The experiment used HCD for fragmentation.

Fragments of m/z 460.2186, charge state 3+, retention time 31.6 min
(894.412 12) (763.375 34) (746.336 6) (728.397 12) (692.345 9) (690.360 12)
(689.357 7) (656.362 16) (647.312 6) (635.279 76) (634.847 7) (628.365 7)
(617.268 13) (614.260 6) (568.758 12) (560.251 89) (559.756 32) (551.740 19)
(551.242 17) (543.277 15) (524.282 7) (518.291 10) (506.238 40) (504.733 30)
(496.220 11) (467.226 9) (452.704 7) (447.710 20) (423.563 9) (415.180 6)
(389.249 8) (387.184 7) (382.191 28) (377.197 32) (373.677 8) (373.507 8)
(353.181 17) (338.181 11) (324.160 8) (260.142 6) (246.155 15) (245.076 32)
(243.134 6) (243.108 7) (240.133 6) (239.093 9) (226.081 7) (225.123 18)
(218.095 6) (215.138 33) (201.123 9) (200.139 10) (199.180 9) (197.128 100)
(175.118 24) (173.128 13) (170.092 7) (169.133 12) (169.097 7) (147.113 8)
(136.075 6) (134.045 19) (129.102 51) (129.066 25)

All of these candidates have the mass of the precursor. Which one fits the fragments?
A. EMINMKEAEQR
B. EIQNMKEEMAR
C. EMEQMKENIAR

Answer: B
Tally of matched b and y ions: 1 for A, 12 for B and 2 for C.

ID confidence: 99%
Annotated peaks: y(1) (175.118); a(2) (215.138); b(2)-H2O (225.123); internal-QN (243.108); b(2) (243.134); y(2) (246.155); internal-MK (260.142); b(3)-H2O (353.181); y(6)-NH3++ (373.677); y(3) (377.197); y(6)++ (382.191); internal-KEE (387.184); y(7)++ (447.710); b(4)-H2O (467.226); y(8)-NH3++ (496.220); y(8)++ (504.733); y(4) (506.238); y(9)-H2O++ (559.756); y(9)-NH3++ (560.251); y(9)++ (568.758); y(5)-H2O (617.268); y(5) (635.279); y(6) (763.375); y(7) (894.412)